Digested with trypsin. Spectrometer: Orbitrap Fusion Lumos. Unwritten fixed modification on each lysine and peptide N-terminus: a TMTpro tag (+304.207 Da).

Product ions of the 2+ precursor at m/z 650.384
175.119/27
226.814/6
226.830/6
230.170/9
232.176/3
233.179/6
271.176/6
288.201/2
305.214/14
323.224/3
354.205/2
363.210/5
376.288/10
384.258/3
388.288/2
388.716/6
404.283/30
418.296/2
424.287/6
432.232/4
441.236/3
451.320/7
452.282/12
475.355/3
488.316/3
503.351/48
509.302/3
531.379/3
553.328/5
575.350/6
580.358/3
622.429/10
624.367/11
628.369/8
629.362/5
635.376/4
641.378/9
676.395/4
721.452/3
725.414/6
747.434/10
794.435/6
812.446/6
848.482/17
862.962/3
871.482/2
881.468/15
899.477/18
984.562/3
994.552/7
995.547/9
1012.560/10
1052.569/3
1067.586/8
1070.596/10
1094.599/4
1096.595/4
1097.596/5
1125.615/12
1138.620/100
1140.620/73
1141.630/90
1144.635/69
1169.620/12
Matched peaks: y1 +R (175.119) | y2 +L (288.201) | y4 +SL (488.316) | y5 +S (575.350) | y6 +T (676.395) | y7 +A (747.434) | y8 +T (848.482) | b1 +F (452.282) | b2 +T (553.328) | b3 +A (624.367) | b4 +T (725.414) | b5 +S (812.446) | b6 +S (899.477) | b7 +L (1012.560) | y2-NH3 (271.176) | y3-NH3 (384.258) | b5-H2O (794.435) | b6-H2O (881.468) | b7-H2O (994.552) | a1 (424.287) | a6 (871.482) | a7 (984.562) | precursor-H2O(2+) (641.378) | tag ion (305.214)
Sequence: FTATSSLLR, 99%
Modifications: only the fixed ones; Theoretical neutral mass: 1298.7519 Da; Residues the ladder does not order: none